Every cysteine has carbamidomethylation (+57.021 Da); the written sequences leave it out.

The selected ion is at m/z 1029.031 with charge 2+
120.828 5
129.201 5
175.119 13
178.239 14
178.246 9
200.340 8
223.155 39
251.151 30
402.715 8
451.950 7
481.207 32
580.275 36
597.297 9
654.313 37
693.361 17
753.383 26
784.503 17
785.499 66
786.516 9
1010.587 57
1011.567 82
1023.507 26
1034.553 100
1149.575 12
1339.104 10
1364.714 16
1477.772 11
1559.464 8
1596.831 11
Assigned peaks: a2 = 223.155, b2 = 251.151, b4 = 481.207, b5 = 580.275, y5 = 597.297, y6 = 654.313, b6 = 693.361, y7 = 753.383, b9 = 1023.507, y10 = 1034.553, y11 = 1149.575, y13 = 1364.714
Putative peptide: HIDDVLSKDPALVGYDTAK (0.99)
Molecular formula: C91H145N23O31; Calculated monoisotopic mass: 2056.0477 Da; Intensity explained: 53%; Backbone bonds with an ion: 9 of 18; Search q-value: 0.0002; Observed mass: 2056.047 Da; Residues the ladder does not order: H1-I2, S7-K8, P10-L12, Y15-K19

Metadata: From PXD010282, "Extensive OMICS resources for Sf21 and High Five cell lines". The study covers Spodoptera frugiperda and Trichoplusia ni. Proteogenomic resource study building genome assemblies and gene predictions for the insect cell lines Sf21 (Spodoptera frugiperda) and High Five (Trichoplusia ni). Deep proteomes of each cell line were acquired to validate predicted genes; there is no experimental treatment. Recorded for this sample: strain: High Five; material: cells; extract: tryptic peptides, high pH reversed-phase prefractionated; method: MaxQuant Andromeda peak list, HCD FTMS. Digestion of the proteins employed trypsin. Charge deconvolution was applied to those fragments whose charge was readable.